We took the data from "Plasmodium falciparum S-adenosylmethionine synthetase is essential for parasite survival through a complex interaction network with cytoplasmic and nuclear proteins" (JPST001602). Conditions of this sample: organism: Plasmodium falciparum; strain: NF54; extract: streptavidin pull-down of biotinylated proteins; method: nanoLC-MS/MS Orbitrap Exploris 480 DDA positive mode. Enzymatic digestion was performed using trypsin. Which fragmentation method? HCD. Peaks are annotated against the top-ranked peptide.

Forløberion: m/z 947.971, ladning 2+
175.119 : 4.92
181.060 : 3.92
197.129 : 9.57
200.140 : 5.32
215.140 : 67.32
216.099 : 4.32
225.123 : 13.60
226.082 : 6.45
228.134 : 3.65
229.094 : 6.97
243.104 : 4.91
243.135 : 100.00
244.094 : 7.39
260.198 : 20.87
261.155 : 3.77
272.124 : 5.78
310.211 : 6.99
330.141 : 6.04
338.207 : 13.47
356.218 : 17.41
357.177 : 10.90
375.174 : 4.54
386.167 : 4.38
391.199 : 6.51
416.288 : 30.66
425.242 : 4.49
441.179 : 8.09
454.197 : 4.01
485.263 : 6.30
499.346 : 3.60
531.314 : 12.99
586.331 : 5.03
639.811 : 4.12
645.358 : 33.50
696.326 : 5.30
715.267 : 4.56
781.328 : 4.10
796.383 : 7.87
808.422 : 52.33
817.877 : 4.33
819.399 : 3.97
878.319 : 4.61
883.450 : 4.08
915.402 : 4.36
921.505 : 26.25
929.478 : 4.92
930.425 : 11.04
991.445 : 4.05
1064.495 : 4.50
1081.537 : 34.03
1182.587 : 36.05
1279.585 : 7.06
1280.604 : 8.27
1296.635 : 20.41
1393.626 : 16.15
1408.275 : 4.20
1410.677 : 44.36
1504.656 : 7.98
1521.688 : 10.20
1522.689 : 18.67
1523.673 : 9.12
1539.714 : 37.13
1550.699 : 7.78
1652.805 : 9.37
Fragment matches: 260.198 [y2]; 416.288 [y4]; 531.314 [y5]; 645.358 [y6]; 808.422 [y7]; 921.505 [y8]; 1081.537 [y9]; 1182.587 [y10]; 1296.635 [y11]; 1410.677 [y12]; 1539.714 [y13]; 1652.805 [y14]; 883.450 [y15++]; 243.135 [b2]; 356.218 [b3]; 485.263 [b4]; 639.811 [y11-H2O++]; 1522.689 [y13-NH3]; 225.123 [b2-H2O]; 338.207 [b3-H2O]; 696.326 [b6-NH3]; 796.383 [b7-H2O]; 215.140 [a2]; 216.099 [internal-NT]; 226.082 [internal-EN-H2O]; 229.094 [internal-NN]; 244.094 [internal-EN]; 272.124 [internal-DGV]; 330.141 [internal-NNT]; 357.177 [internal-IEN]; 375.174 [internal-TC[Carbamidomethyl]L]; 386.167 [internal-NDGV]; 391.199 [internal-LYN]
Top candidate: ELIENNTC[Carbamidomethyl]LYNDGVIK
ID confidence: 99%
Mods: carbamidomethylation on C8
Intensity explained: 78%
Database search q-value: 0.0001